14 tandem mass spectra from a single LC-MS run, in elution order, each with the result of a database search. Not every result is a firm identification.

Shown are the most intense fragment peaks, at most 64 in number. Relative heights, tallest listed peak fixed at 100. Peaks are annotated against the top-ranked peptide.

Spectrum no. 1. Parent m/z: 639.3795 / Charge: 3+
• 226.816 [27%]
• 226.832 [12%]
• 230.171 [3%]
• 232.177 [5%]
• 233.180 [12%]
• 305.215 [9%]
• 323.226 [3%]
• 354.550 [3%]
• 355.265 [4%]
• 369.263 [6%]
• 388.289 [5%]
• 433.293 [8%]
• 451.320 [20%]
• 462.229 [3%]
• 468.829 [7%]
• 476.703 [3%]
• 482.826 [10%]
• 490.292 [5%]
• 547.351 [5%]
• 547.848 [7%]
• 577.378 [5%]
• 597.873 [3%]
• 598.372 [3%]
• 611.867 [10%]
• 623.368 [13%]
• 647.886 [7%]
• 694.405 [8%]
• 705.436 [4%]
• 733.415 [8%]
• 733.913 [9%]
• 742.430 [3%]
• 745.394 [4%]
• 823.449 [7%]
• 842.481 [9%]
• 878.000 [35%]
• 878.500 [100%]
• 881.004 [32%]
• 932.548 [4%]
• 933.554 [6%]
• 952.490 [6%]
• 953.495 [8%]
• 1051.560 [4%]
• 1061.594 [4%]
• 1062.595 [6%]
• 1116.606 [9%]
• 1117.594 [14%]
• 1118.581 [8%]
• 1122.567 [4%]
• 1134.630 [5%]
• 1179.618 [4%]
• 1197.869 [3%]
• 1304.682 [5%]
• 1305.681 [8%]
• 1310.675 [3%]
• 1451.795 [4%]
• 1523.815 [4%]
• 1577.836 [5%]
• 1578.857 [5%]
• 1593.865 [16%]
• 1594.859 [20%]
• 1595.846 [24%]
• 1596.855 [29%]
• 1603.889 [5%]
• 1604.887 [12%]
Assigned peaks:
- 451.320: y1 +K(tmtpro)
- 623.368: y3 +GD
- 694.405: y4 +A
- 823.449: y5 +E
- 952.490: y6 +E
- 1051.560: y7 +V
- 1179.618: y8 +Q
- 369.263: b1^2 +(tmtpro)-K(tmtpro)
- 433.293: b2^2 +Q
- 482.826: b3^2 +V
- 547.351: b4^2 +E
- 611.867: b5^2 +E
- 733.415: b8^2 +AGD
- 305.215: cleaved tag
- 547.848: b4^2 isotope
- 733.913: b8^2 isotope
Matches:
  (tmtpro)-K(tmtpro)QVEEAGDK(tmtpro) (confident)
Monoisotopic mass: 1915.1196 Da; Precursor mass error: -1.5 ppm; Measured neutral mass: 1915.117 Da; Order taken from the database: G7-D8

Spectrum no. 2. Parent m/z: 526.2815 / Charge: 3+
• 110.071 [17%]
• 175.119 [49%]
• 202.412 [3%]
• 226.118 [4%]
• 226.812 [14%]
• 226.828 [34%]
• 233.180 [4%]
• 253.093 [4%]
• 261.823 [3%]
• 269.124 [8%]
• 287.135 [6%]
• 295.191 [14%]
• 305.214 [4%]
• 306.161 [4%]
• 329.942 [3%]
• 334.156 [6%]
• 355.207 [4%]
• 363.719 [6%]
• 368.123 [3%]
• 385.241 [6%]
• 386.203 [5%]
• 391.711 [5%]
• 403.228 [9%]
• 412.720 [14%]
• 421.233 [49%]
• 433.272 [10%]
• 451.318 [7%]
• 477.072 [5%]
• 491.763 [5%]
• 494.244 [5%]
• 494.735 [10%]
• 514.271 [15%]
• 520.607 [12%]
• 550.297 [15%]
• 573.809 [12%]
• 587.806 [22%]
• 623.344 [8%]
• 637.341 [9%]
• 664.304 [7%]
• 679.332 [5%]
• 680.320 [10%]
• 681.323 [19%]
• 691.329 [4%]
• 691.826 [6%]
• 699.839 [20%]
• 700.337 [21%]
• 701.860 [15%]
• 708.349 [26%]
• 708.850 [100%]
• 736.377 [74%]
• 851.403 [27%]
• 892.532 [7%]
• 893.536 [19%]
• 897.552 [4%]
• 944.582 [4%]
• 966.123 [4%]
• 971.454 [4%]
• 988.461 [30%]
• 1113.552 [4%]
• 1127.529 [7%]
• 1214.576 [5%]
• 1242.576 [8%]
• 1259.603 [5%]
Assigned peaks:
- 175.119: y1 +R
- 403.228: y3 +VE
- 550.297: y4 +F
- 736.377: y5 +W
- 851.403: y6 +D
- 988.461: y7 +H
- 494.735: y7^2
- 433.272: b1 +(tmtpro)-Q
- 295.191: b2^2 +R
- 363.719: b3^2 +H
- 421.233: b4^2 +D
- 514.271: b5^2 +W
- 587.806: b6^2 +F
- 637.341: b7^2 +V
- 701.860: b8^2 +E
- 287.135: y2-NH3
- 386.203: y3-NH3
- 1127.529: y8-NH3
- 355.207: b3-NH3^2
- 412.720: b4-NH3^2
- 520.607: prec-NH3^3
- 253.093: int(HD)
- 306.161: int(WF-CO)
- 334.156: int(WF)
- 110.071: H immonium
- 305.214: cleaved tag
Matches:
  (tmtpro)-QRHDWFVER (confident)
Monoisotopic mass: 1575.8231 Da; Precursor mass error: -0.3 ppm; Measured neutral mass: 1575.823 Da; Order taken from the database: none

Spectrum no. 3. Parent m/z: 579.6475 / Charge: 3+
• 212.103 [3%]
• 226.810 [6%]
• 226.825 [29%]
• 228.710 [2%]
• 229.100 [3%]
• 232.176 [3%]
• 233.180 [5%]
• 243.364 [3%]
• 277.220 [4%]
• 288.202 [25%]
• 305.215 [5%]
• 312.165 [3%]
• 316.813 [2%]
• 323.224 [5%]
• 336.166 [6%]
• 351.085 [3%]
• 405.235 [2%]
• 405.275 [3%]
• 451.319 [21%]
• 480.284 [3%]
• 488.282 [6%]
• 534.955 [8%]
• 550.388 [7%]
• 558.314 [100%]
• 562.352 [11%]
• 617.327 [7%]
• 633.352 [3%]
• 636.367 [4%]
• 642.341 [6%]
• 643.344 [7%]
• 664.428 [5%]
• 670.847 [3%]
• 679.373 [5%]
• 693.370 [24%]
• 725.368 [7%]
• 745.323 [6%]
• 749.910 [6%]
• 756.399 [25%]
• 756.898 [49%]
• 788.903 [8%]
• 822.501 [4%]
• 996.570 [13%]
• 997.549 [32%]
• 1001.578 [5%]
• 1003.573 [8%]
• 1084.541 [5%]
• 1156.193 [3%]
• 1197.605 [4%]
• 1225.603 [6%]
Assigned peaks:
- 288.202: y2 +IR
- 488.282: y4 +AE
- 617.327: y5 +E
- 643.344: y12^2
- 636.367: b3 +(tmtpro)-M(ox)AL
- 725.368: b11^2
- 1084.541: y10-NH3
- 558.314: prec-CH4SO^3
- 305.215: cleaved tag
Matches:
  (tmtpro)-M(ox)ALGGVRDEAEIR (probable)
Monoisotopic mass: 1735.9212 Da; Precursor mass error: -0.3 ppm; Measured neutral mass: 1735.921 Da; Order taken from the database: A2-L3, G4-D8, A10-E11, I12-R13

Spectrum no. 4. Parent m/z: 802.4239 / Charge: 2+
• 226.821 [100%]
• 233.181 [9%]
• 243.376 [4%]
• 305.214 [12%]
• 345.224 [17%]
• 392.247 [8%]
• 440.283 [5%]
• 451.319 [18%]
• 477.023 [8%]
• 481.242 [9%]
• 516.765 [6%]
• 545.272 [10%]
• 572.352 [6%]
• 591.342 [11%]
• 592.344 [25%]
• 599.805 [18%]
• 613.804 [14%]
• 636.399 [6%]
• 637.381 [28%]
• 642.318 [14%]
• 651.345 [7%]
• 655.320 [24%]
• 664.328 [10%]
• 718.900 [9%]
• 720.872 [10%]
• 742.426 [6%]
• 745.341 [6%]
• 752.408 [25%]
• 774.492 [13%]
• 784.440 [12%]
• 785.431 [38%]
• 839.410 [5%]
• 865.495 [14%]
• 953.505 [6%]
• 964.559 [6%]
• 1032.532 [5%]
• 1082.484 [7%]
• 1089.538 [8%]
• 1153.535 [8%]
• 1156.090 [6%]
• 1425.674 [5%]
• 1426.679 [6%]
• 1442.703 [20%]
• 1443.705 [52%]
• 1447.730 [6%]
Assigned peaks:
- 451.319: y1 +K(tmtpro)
- 636.399: y3 +NA
- 953.505: y6 +GME
- 392.247: b1 +(tmtpro)-S
- 651.345: b3 +MQ
- 839.410: b5 +GM
- 1082.484: b7 +EN
- 1153.535: b8 +A
- 305.214: cleaved tag
Matches:
  (tmtpro)-SMQGMENAK(tmtpro) (probable)
Monoisotopic mass: 1602.8355 Da; Precursor mass error: -1.4 ppm; Measured neutral mass: 1602.833 Da; Order taken from the database: M2-Q3, G4-M5

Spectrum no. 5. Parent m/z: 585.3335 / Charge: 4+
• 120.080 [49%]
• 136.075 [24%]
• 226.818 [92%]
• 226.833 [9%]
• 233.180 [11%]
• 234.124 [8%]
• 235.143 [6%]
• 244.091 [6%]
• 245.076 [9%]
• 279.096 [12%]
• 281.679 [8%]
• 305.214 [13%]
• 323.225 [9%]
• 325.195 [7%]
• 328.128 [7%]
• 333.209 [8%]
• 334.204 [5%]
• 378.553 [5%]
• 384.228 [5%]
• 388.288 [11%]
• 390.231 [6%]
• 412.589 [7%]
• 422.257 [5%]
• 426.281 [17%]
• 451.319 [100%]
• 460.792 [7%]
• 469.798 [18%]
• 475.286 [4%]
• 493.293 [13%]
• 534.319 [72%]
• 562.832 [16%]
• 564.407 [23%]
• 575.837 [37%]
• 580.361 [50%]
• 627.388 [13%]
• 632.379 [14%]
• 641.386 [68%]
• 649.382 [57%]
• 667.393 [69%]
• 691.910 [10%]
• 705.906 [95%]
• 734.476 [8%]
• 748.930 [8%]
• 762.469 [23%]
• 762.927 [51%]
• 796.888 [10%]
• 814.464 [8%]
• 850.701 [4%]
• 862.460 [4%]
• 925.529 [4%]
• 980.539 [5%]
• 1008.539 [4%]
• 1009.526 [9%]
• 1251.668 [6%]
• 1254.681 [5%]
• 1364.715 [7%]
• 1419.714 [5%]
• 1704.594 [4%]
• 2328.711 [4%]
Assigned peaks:
- 451.319: y1 +K(tmtpro)
- 580.361: y2 +E
- 667.393: y3 +S
- 334.204: y3^2
- 814.464: y4 +F
- 426.281: b2^2 +(tmtpro)-K(tmtpro)N
- 469.798: b3^2 +S
- 534.319: b4^2 +E
- 641.386: b6^2 +TL
- 705.906: b7^2 +E
- 762.927: b8^2 +N
- 281.679: y2-H2O^2
- 649.382: y3-H2O
- 325.195: y3-H2O^2
- 460.792: b3-H2O^2
- 575.837: b5-H2O^2
- 632.379: b6-H2O^2
- 244.091: int(EN)
- 120.080: F immonium
- 305.214: cleaved tag
Matches:
  (tmtpro)-K(tmtpro)NSETLENFSEK(tmtpro) (confident)
Monoisotopic mass: 2337.2998 Da; Precursor mass error: +2.2 ppm; Measured neutral mass: 2337.305 Da; Order taken from the database: K1-N2, T5-L6

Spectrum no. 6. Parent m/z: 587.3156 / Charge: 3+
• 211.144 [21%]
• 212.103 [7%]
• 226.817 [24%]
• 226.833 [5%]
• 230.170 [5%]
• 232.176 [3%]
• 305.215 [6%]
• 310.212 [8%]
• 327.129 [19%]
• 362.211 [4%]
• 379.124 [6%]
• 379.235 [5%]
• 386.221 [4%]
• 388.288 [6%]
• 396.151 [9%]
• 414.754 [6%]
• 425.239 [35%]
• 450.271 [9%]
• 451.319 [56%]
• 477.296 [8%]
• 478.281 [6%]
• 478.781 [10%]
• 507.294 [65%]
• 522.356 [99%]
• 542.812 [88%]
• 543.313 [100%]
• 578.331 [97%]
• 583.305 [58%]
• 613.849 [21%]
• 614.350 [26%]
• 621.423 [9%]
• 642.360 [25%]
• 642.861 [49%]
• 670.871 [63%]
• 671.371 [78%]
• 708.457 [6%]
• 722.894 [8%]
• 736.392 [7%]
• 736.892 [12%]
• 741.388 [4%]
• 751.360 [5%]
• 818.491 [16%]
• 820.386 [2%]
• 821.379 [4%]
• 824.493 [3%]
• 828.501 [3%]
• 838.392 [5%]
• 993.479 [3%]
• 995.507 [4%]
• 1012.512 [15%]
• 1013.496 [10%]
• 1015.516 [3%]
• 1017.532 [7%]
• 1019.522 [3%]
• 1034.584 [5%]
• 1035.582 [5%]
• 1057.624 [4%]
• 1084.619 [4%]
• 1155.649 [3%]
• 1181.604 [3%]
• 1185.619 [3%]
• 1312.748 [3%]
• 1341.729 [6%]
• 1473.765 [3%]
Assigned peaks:
- 379.235: y6^2
- 828.501: y7 +A
- 414.754: y7^2
- 450.271: y8^2 +A
- 507.294: y9^2 +N
- 1084.619: y10 +A
- 542.812: y10^2
- 642.360: y12^2 +AQ
- 543.313: y10^2 isotope
Matches:
  (ac)-FTSVAQANAAVIEQIR (probable)
Monoisotopic mass: 1758.9264 Da; Precursor mass error: -0.8 ppm; Measured neutral mass: 1758.925 Da; Order taken from the database: F1-V4, A5-Q6, V11-R16

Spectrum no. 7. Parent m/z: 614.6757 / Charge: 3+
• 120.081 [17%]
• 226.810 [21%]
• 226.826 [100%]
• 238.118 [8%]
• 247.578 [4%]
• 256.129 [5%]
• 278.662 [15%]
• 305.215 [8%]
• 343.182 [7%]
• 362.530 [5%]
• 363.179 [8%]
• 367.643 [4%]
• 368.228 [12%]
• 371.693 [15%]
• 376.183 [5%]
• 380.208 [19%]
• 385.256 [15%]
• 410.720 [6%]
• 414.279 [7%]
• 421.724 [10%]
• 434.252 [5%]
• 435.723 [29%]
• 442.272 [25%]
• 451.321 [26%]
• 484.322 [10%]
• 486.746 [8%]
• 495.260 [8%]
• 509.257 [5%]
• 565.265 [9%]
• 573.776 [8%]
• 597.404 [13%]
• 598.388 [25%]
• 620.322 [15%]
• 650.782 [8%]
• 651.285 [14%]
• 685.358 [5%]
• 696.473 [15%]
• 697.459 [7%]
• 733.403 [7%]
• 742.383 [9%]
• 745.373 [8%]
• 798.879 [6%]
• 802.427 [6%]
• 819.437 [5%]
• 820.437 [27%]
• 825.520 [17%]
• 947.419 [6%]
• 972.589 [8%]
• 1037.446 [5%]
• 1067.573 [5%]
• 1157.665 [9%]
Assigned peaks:
- 385.256: y3 +PLR
- 484.322: y4 +V
- 597.404: y5 +L
- 696.473: y6 +V
- 825.520: y7 +E
- 972.589: y8 +F
- 1157.665: y10 +GQ
- 442.272: b1 +(tmtpro)-H
- 278.662: b2^2 +N
- 685.358: b3 +E
- 343.182: b3^2
- 742.383: b4 +G
- 371.693: b4^2
- 435.723: b5^2 +Q
- 509.257: b6^2 +F
- 573.776: b7^2 +E
- 368.228: y3-NH3
- 363.179: b4-NH3^2
- 565.265: b7-NH3^2
- 414.279: a1
- 376.183: int(FEV)
- 120.081: F immonium
- 305.215: cleaved tag
Matches:
  (tmtpro)-HNEGQFEVLVPLR (confident)
Monoisotopic mass: 1841.0120 Da; Precursor mass error: -3.7 ppm; Measured neutral mass: 1841.005 Da; Order taken from the database: P11-R13
Another precursor seems to contribute: (tmtpro)-EGEISPASAVFK(tmtpro)/3 at m/z 615.02, with y1 451.321, y2 598.388, b3 620.322, y3 697.459, b4 733.403, b5 820.437

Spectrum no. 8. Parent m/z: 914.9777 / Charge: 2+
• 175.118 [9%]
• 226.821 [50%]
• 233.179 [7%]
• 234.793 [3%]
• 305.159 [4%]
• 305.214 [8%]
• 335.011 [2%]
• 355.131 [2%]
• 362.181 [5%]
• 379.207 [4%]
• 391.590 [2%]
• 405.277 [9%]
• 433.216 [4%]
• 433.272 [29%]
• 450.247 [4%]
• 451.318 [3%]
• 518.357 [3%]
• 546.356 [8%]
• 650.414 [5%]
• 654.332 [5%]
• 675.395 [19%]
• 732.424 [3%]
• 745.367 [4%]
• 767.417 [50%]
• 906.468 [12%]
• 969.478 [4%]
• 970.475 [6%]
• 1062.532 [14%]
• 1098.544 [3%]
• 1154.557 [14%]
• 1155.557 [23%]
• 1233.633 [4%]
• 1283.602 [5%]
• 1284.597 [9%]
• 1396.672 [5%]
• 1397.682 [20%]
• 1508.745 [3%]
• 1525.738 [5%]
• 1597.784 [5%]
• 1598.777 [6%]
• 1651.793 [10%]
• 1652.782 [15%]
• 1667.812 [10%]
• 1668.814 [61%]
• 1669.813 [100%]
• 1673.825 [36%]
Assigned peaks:
- 175.118: y1 +R
- 379.207: y3 +GF
- 450.247: y4 +A
- 654.332: y6 +GF
- 767.417: y7 +L
- 969.478: y9 +SD
- 1154.557: y11 +GQ
- 1283.602: y12 +E
- 1396.672: y13 +L
- 433.272: b1 +(tmtpro)-Q
- 546.356: b2 +L
- 675.395: b3 +E
- 732.424: b4 +G
- 1062.532: b7 +QSD
- 305.159: y2-NH3
- 362.181: y3-NH3
- 433.216: y4-NH3
- 405.277: a1
- 518.357: a2
- 906.468: prec-NH3^2
- 305.214: cleaved tag
Matches:
  (tmtpro)-QLEGQSDLGFAGFR (confident)
Monoisotopic mass: 1827.9440 Da; Precursor mass error: -1.7 ppm; Measured neutral mass: 1827.941 Da; Order taken from the database: S6-D7, G9-F10, G12-F13

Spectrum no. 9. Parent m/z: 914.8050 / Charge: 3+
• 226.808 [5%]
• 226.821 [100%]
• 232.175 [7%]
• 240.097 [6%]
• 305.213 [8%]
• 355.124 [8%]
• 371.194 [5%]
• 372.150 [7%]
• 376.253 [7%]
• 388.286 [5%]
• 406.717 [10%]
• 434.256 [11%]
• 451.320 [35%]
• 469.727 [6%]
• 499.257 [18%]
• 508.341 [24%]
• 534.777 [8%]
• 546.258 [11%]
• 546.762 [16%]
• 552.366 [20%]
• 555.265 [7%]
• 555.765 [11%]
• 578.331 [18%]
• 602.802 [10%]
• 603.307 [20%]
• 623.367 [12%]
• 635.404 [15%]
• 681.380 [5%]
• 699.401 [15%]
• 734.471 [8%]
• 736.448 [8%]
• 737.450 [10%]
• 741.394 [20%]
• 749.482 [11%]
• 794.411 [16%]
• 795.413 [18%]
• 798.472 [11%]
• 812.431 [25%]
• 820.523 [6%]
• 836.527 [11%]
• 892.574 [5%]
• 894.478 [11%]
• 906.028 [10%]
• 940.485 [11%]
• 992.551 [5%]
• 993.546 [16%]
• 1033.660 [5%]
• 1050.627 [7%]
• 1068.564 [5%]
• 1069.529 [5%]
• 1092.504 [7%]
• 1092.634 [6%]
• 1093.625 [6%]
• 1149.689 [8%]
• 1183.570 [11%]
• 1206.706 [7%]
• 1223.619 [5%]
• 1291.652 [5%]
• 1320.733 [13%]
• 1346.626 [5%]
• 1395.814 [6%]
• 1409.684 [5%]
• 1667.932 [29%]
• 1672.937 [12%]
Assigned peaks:
- 451.320: y1 +K(tmtpro)
- 552.366: y2 +T
- 699.401: y3 +M(ox)
- 798.472: y4 +V
- 376.253: b1 +(tmtpro)-A
- 578.331: b3 +MA
- 741.394: b4 +Y
- 812.431: b5 +A
- 940.485: b6 +Q
- 1068.564: b8 +GA
- 1183.570: b9 +D
- 1346.626: b10 +Y
- 635.404: y3-CH4SO
- 734.471: y4-CH4SO
- 794.411: b5-H2O
- 371.194: int(LEQ)
- 372.150: int(QGAD)
- 305.213: cleaved tag
Matches:
  (tmtpro)-AMAYAQGADYLEQDLVM(ox)TK(tmtpro) (confident)
Monoisotopic mass: 2741.3901 Da; Precursor mass error: +1.1 ppm; Measured neutral mass: 2741.393 Da; Order taken from the database: M2-A3, G7-A8, L11-L15

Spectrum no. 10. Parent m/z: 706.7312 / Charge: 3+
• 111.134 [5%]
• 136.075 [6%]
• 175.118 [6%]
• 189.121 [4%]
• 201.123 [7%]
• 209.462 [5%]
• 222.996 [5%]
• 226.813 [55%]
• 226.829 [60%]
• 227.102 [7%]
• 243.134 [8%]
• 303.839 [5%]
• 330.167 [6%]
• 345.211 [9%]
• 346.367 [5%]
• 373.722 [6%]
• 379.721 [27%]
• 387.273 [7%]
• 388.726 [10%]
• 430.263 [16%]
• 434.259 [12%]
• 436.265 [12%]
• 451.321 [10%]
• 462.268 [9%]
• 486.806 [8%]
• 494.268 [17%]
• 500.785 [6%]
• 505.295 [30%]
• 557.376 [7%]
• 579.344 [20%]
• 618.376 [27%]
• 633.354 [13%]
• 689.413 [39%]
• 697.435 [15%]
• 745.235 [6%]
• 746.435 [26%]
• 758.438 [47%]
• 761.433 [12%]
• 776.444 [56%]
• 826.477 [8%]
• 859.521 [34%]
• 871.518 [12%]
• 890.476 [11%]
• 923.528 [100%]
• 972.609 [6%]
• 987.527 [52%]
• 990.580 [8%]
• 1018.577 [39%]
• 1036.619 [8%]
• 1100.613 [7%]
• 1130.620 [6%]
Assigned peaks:
- 175.118: y1 +R
- 387.273: y3 +IV
- 557.376: y5 +GL
- 761.433: y7 +GM(ox)
- 890.476: y8 +E
- 987.527: y9 +P
- 494.268: y9^2
- 1100.613: y10 +L
- 434.259: b1 +(tmtpro)-E
- 505.295: b2 +A
- 618.376: b3 +L
- 689.413: b4 +A
- 776.444: b5 +S
- 1018.577: b7 +LE
- 697.435: y7-CH4SO
- 826.477: y8-CH4SO
- 923.528: y9-CH4SO
- 462.268: y9-CH4SO^2
- 1036.619: y10-CH4SO
- 758.438: b5-H2O
- 871.518: b6-H2O
- 990.580: a7
- 201.123: int(SL)
- 227.102: int(PE)
- 243.134: int(LE)
- 330.167: int(SLE)
Matches:
  (tmtpro)-EALASLELPEGM(ox)GLIVR (confident)
Monoisotopic mass: 2117.1727 Da; Precursor mass error: -0.4 ppm; Measured neutral mass: 2117.172 Da; Order taken from the database: L6-E7, G11-M12, G13-L14, I15-V16

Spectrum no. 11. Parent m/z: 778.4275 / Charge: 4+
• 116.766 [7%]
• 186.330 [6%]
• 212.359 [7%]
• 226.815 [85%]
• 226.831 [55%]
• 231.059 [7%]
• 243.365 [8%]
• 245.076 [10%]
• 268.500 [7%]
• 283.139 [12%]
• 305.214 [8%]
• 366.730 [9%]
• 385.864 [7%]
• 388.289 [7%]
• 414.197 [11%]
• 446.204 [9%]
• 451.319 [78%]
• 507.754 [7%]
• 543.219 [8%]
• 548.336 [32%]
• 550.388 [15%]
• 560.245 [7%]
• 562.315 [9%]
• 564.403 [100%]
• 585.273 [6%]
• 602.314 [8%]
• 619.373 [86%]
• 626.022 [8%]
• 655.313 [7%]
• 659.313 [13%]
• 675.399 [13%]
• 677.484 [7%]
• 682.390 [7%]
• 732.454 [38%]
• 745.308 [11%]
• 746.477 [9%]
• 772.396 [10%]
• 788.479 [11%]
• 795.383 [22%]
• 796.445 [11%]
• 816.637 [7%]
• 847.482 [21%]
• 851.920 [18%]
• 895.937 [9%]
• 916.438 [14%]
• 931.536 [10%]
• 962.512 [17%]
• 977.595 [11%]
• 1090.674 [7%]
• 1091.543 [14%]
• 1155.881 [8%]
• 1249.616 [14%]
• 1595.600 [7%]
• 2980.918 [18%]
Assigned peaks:
- 451.319: y1 +K(tmtpro)
- 564.403: y2 +L
- 677.484: y3 +I
- 977.595: y6 +ENG
- 1090.674: y7 +I
- 931.536: y14^2
- 548.336: b3 +(tmtpro)-GSV
- 619.373: b4 +A
- 732.454: b5 +I
- 847.482: b6 +D
- 962.512: b7 +D
- 1091.543: b8 +E
- 1249.616: b10 +GT
- 231.059: int(DD)
- 245.076: int(DE)
- 283.139: int(PGQ)
- 414.197: int(IENG)
- 446.204: int(PGQY)
- 560.245: int(PGQYN)
- 659.313: int(PGQYNV)
- 305.214: cleaved tag
Matches:
  (tmtpro)-GSVAIDDEGTPGQYNVLIENGILK(tmtpro) (confident)
Monoisotopic mass: 3109.6792 Da; Precursor mass error: +0.5 ppm; Measured neutral mass: 3109.681 Da; Order taken from the database: G1-V3, G9-T10, P11-L17, E19-G21

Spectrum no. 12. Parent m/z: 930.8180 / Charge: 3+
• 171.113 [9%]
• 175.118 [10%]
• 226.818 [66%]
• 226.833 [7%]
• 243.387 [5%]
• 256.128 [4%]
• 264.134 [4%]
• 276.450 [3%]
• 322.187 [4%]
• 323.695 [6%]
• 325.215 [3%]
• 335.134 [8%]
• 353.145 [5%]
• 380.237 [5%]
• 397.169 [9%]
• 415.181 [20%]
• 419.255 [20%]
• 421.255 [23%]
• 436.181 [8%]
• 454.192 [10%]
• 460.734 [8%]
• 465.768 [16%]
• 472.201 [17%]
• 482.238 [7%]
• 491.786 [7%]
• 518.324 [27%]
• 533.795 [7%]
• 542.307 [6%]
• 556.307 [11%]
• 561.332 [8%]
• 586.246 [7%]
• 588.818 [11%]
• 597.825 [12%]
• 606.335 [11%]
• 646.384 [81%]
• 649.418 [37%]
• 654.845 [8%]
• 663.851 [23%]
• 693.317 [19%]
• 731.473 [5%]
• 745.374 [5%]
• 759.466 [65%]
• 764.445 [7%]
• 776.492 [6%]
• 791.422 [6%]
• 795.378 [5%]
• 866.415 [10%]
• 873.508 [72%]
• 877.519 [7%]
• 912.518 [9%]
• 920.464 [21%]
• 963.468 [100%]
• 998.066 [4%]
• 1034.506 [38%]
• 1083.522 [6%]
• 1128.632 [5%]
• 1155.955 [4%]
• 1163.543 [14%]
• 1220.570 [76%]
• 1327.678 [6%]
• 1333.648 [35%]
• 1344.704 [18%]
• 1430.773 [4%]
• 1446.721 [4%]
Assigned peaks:
- 175.118: y1 +R
- 322.187: y2 +F
- 421.255: y3 +V
- 795.378: y6 +MQD
- 866.415: y7 +A
- 963.468: y8 +P
- 482.238: y8^2
- 1034.506: y9 +A
- 1163.543: y10 +E
- 1220.570: y11 +G
- 1333.648: y12 +I
- 419.255: b1 +(tmtpro)-N
- 518.324: b2 +V
- 646.384: b3 +Q
- 759.466: b4 +L
- 873.508: b5 +N
- 1128.632: b8 +GPT
- 1344.704: b10 +TD
- 912.518: b6-H2O
- 1327.678: b10-NH3
- 731.473: a4
- 171.113: int(IG)
- 256.128: int(GPT)
- 415.181: int(PTTD)
Matches:
  (tmtpro)-NVQLNGPTTDIIGEAPAMQDVFR (possible)
  (tmtpro)-NVQINGPTTDIIGEAPAMQDVFR (possible)
Measured neutral mass: 2789.432 Da

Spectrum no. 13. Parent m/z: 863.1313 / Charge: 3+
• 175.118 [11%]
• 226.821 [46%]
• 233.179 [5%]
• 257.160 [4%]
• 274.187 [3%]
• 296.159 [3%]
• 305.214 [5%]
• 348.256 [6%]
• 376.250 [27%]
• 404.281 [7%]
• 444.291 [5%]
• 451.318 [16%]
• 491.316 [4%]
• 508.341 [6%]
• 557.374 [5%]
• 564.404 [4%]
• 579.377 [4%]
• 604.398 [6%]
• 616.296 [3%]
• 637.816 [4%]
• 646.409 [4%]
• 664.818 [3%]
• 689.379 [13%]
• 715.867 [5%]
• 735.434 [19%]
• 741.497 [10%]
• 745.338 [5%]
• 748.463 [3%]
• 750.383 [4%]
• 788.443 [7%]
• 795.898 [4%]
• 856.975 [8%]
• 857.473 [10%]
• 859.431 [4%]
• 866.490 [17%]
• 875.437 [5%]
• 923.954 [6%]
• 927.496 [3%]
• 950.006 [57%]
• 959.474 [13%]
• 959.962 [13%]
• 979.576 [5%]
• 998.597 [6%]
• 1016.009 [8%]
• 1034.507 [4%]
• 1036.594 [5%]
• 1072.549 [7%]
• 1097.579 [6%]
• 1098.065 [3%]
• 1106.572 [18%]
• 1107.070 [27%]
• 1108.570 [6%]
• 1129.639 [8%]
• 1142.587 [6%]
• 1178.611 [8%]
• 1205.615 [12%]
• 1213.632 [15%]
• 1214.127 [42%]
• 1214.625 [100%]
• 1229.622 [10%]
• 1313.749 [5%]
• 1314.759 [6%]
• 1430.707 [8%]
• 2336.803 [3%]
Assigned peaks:
- 175.118: y1 +R
- 274.187: y2 +V
- 444.291: y4 +AV
- 557.374: y5 +L
- 741.497: y7 +AL
- 998.597: y9 +QE
- 1129.639: y10 +M
- 1313.749: y12 +AL
- 735.434: y13^2 +R
- 856.975: y15^2 +QD
- 950.006: y17^2 +GE
- 1106.572: y20^2 +PTD
- 376.250: b1 +(tmtpro)-A
- 689.379: b4 +PTD
- 875.437: b6 +GE
- 637.816: b9^2 +QDR
- 859.431: b13^2
- 923.954: b14^2 +E
- 959.474: b15^2 +A
- 1016.009: b16^2 +L
- 1072.549: b17^2 +L
- 257.160: y2-NH3
- 1098.065: y20-NH3^2
- 664.818: b10-NH3^2
- 348.256: a1
- 305.214: cleaved tag
- 857.473: y15^2 isotope
- 1107.070: y20^2 isotope
- 1314.759: y12 isotope
Matches:
  (tmtpro)-APTDGEQDRALMQEALLAVVR (confident)
Monoisotopic mass: 2586.3760 Da; Precursor mass error: -1.5 ppm; Measured neutral mass: 2586.372 Da; Order taken from the database: P2-D4, G5-E6, Q7-D8, A10-L11, A18-V19

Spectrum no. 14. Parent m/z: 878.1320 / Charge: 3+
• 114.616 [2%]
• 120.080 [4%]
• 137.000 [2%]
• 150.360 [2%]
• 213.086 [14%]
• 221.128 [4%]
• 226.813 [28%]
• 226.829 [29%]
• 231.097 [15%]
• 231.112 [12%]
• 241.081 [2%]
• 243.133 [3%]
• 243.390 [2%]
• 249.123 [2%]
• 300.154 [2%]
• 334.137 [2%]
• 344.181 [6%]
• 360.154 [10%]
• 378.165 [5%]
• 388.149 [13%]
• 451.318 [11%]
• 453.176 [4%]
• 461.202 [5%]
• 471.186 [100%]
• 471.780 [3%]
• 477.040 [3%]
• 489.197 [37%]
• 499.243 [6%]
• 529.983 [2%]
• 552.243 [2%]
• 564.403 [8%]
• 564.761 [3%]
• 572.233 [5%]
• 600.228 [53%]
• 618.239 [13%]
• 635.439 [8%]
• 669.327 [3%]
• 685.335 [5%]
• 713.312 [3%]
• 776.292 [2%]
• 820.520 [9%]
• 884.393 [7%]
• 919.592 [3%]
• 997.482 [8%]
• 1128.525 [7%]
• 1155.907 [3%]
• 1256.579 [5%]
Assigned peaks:
- 451.318: y1 +K(tmtpro)
- 564.403: y2 +L
- 635.439: y3 +A
- 820.520: y5 +GQ
- 919.592: y6 +V
- 884.393: b5
- 997.482: b6 +L
- 1128.525: b7 +M
- 1256.579: b8 +Q
Matches:
  (tmtpro)-M(ox)TDSELMQLSEQVGQALK(tmtpro) (probable)
Monoisotopic mass: 2631.3745 Da; Precursor mass error: -0.1 ppm; Measured neutral mass: 2631.374 Da; Order taken from the database: M1-E5, L9-Q12, G14-Q15

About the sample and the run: Digestion of the proteins employed trypsin. Data acquired on Orbitrap Fusion Lumos.